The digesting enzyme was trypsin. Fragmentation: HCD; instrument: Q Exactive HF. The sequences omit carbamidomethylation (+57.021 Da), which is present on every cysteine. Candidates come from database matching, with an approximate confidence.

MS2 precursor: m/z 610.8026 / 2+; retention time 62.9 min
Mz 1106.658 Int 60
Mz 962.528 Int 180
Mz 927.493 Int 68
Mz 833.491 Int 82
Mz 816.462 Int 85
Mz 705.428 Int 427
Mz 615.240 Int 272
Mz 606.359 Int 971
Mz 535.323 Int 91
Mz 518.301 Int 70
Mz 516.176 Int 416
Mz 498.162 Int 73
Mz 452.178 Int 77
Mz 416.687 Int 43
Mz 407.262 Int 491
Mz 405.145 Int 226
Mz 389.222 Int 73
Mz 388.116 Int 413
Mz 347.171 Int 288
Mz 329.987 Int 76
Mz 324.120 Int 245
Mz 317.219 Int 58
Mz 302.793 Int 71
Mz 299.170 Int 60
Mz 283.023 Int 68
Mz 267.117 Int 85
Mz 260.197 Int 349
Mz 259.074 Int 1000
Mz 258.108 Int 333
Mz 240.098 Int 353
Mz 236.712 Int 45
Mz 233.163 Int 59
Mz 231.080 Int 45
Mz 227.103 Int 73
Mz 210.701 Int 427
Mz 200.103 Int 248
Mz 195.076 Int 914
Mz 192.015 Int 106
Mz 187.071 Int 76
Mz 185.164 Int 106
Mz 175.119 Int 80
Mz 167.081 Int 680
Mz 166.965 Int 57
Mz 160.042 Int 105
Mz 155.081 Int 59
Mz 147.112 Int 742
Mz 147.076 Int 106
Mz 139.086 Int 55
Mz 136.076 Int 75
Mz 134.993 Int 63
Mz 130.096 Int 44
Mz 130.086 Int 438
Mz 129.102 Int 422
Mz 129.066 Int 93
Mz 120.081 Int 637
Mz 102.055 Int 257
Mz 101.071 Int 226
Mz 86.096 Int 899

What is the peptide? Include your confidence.
(pyro)-QM(ox)EQVAQFLK
Conf.: high

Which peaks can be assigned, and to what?
86.096 [Imm-L/I], 101.071 [Imm-Q], 102.055 [Imm-E], 120.081 [Imm-F], 129.102 [y(1)-H2O], 130.086 [y(1)-NH3], 147.112 [y(1)], 195.076 [b(2)-CH4SO], 200.103 [internal-AQ], 231.080 [a(2)], 240.098 [internal-EQ-H2O], 258.108 [internal-EQ], 259.074 [b(2)], 260.197 [y(2)], 299.170 [internal-QVA], 324.120 [b(3)-CH4SO], 347.171 [internal-AQF], 388.116 [b(3)], 405.145 [internal-M(ox)EQ], 407.262 [y(3)], 452.178 [b(4)-CH4SO], 498.162 [b(4)-H2O], 516.176 [b(4)], 518.301 [y(4)-NH3], 535.323 [y(4)], 606.359 [y(5)], 615.240 [b(5)], 705.428 [y(6)], 816.462 [y(7)-NH3], 833.491 [y(7)], 962.528 [y(8)]

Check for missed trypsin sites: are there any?
Missed cleavages: none.